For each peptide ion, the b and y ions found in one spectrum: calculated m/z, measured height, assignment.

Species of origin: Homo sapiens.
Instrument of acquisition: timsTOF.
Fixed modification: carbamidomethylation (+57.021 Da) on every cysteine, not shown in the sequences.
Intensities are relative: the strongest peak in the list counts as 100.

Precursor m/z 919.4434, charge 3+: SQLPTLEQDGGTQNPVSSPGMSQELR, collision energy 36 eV
peak_mz:216.098 i:73 annotation:b2
peak_mz:329.182 i:65 annotation:b3
peak_mz:426.235 i:22 annotation:b4
peak_mz:459.229 i:100 annotation:y8++
peak_mz:502.745 i:52 annotation:y9++
peak_mz:527.282 i:36 annotation:b5
peak_mz:545.304 i:43 annotation:y4
peak_mz:632.336 i:34 annotation:y5
peak_mz:640.366 i:52 annotation:b6
peak_mz:644.322 i:60 annotation:y12++
peak_mz:701.343 i:55 annotation:y13++
peak_mz:765.372 i:12 annotation:y14++
peak_mz:769.409 i:25 annotation:b7
peak_mz:820.398 i:48 annotation:y7
peak_mz:872.918 i:51 annotation:y17++
peak_mz:897.468 i:28 annotation:b8
peak_mz:917.451 i:70 annotation:y8
peak_mz:930.431 i:45 annotation:y18++
peak_mz:1004.483 i:30 annotation:y9
peak_mz:1012.495 i:46 annotation:b9
peak_mz:1058.982 i:30 annotation:y20++
peak_mz:1069.516 i:33 annotation:b10
peak_mz:1091.515 i:38 annotation:y10
peak_mz:1126.537 i:16 annotation:b11
peak_mz:1227.585 i:35 annotation:b12
peak_mz:1287.636 i:5 annotation:y12
peak_mz:1355.644 i:65 annotation:b13
peak_mz:1401.679 i:6 annotation:y13

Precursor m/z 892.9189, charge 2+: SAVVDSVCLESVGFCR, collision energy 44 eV
peak_mz:258.145 i:60 annotation:b3
peak_mz:357.213 i:100 annotation:b4
peak_mz:472.240 i:33 annotation:b5
peak_mz:482.218 i:46 annotation:y3
peak_mz:539.240 i:13 annotation:y4
peak_mz:559.272 i:34 annotation:b6
peak_mz:638.308 i:17 annotation:y5
peak_mz:658.341 i:27 annotation:b7
peak_mz:725.340 i:73 annotation:y6
peak_mz:818.371 i:26 annotation:b8
peak_mz:854.383 i:60 annotation:y7
peak_mz:931.455 i:41 annotation:b9
peak_mz:967.467 i:37 annotation:y8
peak_mz:1127.497 i:6 annotation:y9
peak_mz:1226.566 i:35 annotation:y10
peak_mz:1313.598 i:25 annotation:y11
peak_mz:1428.625 i:23 annotation:y12
peak_mz:1527.693 i:25 annotation:y13

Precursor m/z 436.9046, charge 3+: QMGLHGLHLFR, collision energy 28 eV
peak_mz:322.187 i:93 annotation:y2
peak_mz:435.271 i:75 annotation:y3
peak_mz:440.251 i:55 annotation:y7++
peak_mz:525.304 i:90 annotation:y9++
peak_mz:572.330 i:100 annotation:y4
peak_mz:685.414 i:83 annotation:y5
peak_mz:742.436 i:59 annotation:y6

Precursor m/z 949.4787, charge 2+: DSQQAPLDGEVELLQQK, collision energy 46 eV
peak_mz:459.183 i:100 annotation:b4
peak_mz:516.314 i:52 annotation:y4
peak_mz:530.221 i:71 annotation:b5
peak_mz:627.273 i:76 annotation:b6
peak_mz:629.398 i:46 annotation:y5
peak_mz:758.441 i:23 annotation:y6
peak_mz:857.509 i:21 annotation:y7
peak_mz:1043.573 i:17 annotation:y9
peak_mz:1158.600 i:23 annotation:y10
peak_mz:1368.737 i:32 annotation:y12
peak_mz:1439.774 i:35 annotation:y13
peak_mz:1495.728 i:26 annotation:b14

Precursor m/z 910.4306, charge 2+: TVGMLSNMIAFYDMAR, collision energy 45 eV
peak_mz:258.145 i:52 annotation:b3
peak_mz:377.197 i:47 annotation:y3
peak_mz:389.185 i:77 annotation:b4
peak_mz:492.223 i:45 annotation:y4
peak_mz:502.269 i:33 annotation:b5
peak_mz:655.287 i:80 annotation:y5
peak_mz:703.344 i:29 annotation:b7
peak_mz:802.355 i:25 annotation:y6
peak_mz:834.385 i:33 annotation:b8
peak_mz:873.392 i:100 annotation:y7
peak_mz:986.476 i:63 annotation:y8
peak_mz:1018.506 i:24 annotation:b10
peak_mz:1117.517 i:25 annotation:y9
peak_mz:1231.560 i:26 annotation:y10
peak_mz:1318.592 i:39 annotation:y11
peak_mz:1431.676 i:30 annotation:y12
peak_mz:1619.738 i:11 annotation:y14